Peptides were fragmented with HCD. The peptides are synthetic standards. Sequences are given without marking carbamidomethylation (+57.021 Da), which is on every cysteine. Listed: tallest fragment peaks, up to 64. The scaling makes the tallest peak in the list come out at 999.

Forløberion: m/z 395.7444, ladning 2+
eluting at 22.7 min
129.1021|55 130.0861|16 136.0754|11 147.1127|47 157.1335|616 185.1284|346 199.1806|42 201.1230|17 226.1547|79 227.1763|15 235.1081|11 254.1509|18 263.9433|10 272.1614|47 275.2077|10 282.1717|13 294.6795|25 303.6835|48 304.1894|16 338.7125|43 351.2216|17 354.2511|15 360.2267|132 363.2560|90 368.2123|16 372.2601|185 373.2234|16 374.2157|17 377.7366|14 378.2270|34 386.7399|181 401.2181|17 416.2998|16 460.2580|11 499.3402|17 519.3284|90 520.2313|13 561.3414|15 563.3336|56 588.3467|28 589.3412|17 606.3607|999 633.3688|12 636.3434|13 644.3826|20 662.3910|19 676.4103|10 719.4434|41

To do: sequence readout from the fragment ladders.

The uncharged mass of the precursor at m/z 395.7444 (2+) is 789.474 Da.

We read the y series from the C-terminus, starting from water plus a proton (19.018):
y1 147.1127: +128.0949 = K
y2 275.2077: +128.0950 = K
y3 372.2601: +97.0524 = P
y4 519.3284: +147.0683 = F
y5 606.3607: +87.0323 = S
y6 719.4434: +113.0827 = L/I
Last y ion to whole peptide (MH+): 71.04 = A

With a proton (1.007) as the starting point, the b ladder from the N-terminus reads:
b2 185.1284: +184.1211 = a gap, perhaps A + L/I
b3 272.1614: +87.0330 = S
b? 644.3826: +372.2212 = a gap (residues unknown)
The whole peptide (MH+ - H2O) lies 128.09 above the last b ion, matching K

The peptide matched here is ALSFPKK; its mass is calculated as 789.475 Da. The masses do not tell L from I, so that choice is not read from the ladders.

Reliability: firm
Peak annotations: 129.1021 is y1-H2O; 130.0861 is y1-NH3; 147.1127 is y1; 157.1335 is a2; 185.1284 is b2; 201.1230 is internal LS; 226.1547 is internal PK; 235.1081 is internal SF; 254.1509 is b3-H2O; 272.1614 is b3; 275.2077 is y2; 294.6795 is y5-H2O++; 303.6835 is y5++; 351.2216 is y6-H2O++; 354.2511 is y3-H2O; 360.2267 is y6++; 372.2601 is y3; 373.2234 is internal FPK; 386.7399 is prec-H2O++; 401.2181 is b4-H2O; 460.2580 is internal SFPK; 519.3284 is y4; 588.3467 is y5-H2O; 606.3607 is y5; 644.3826 is b6; 719.4434 is y6